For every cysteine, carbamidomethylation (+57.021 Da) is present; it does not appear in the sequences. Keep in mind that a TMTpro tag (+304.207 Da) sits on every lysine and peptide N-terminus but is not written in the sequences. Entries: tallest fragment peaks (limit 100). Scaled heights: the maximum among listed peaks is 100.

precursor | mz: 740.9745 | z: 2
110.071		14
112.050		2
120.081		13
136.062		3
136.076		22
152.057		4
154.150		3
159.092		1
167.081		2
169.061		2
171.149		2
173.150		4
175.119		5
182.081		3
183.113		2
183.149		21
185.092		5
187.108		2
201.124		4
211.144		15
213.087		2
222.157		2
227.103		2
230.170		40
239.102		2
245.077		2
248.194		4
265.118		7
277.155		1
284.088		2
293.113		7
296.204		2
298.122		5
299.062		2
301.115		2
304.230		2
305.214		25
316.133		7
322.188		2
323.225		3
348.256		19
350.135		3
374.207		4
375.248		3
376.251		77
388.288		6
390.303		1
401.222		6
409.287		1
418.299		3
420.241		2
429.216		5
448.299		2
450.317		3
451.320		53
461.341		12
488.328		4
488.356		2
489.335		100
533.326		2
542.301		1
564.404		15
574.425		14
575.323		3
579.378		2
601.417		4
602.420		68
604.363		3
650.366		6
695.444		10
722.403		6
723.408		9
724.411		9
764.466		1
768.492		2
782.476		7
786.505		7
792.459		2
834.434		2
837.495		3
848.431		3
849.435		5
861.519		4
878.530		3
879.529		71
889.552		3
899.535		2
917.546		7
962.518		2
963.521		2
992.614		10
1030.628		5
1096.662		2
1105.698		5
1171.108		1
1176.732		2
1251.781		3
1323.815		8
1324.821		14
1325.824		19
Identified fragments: {"167.081": "int(PS-H2O)", "183.149": "int(LP-CO)", "185.092": "int(PS)", "211.144": "int(LP)", "298.122": "int(PSM-H2O)", "305.214": "cleaved tag", "316.133": "int(PSM)", "348.256": "a1", "376.251": "b1", "429.216": "int(LPSM)", "451.320": "y1", "461.341": "a2", "489.335": "b2", "564.404": "y2", "574.425": "a3", "602.420": "b3", "695.444": "y3", "764.466": "y4-H2O", "768.492": "b5-H2O", "782.476": "y4", "786.505": "b5", "861.519": "y5-H2O", "879.529": "y5", "889.552": "a6", "899.535": "b6-H2O", "917.546": "b6", "992.614": "y6", "1030.628": "b7", "1105.698": "y7"}
Call: ALLPSMIK
Confidence: 99%
Lower-ranked matches: none close
Molecular formula: C56[13C]14H123N11[15N]4O16S; Matched intensity: 64%; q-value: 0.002; Source protein: Dehydrogenase/reductase SDR family member 7B (DHRS7B, Q6IAN0); Protein positions: 176-183; Observed mass: 1479.934 Da

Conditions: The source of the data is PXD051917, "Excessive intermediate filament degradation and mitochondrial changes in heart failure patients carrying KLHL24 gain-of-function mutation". Taxonomy: Homo sapiens. The peptides come from proteins digested with trypsin. The mass spectrometer used was Orbitrap Exploris 480, with HCD as the fragmentation method.